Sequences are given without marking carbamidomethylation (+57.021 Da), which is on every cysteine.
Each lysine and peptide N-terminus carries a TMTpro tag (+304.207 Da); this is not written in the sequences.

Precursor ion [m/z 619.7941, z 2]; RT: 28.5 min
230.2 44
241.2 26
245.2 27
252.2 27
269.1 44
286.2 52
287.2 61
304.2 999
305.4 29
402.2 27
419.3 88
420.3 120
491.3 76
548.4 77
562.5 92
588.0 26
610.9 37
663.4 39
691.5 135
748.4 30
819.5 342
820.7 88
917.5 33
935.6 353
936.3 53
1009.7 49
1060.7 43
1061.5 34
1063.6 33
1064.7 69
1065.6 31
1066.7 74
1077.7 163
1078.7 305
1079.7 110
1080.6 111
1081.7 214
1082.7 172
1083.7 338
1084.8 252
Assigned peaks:
y2-H2O 286.2
y2-NH3 287.2
y2 304.2
y3-NH3 402.2
y3 419.3
b1 420.3
b2 491.3
y4 548.4
b3 562.5
prec-H2O(2+) 610.9
b4 691.5
y6 748.4
y7 819.5
b6-H2O 917.5
b6 935.6
b7 1064.7
b7 iso1 1065.6
Possible sequences: {"DAAEEDER": "99%"}
Mods: only the fixed ones | Chemical formula: C43[13C]7H80N12[15N]2O22 | Intensity explained: 53% | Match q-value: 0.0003 | From protein: Protein bassoon (Bsn, O88737) | Position in protein: 3438-3445 | Species: Mus musculus

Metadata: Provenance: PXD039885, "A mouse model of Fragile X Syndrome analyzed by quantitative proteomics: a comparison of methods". Sample origin: Mus musculus. Sample details: material: cerebellum; tmt mix: wild type and Fmr1 knockout. Digested with trypsin. The fragmentation method was HCD, and the measurements were made on Orbitrap Eclipse. Expect fragment mass errors of up to 0.5 m/z.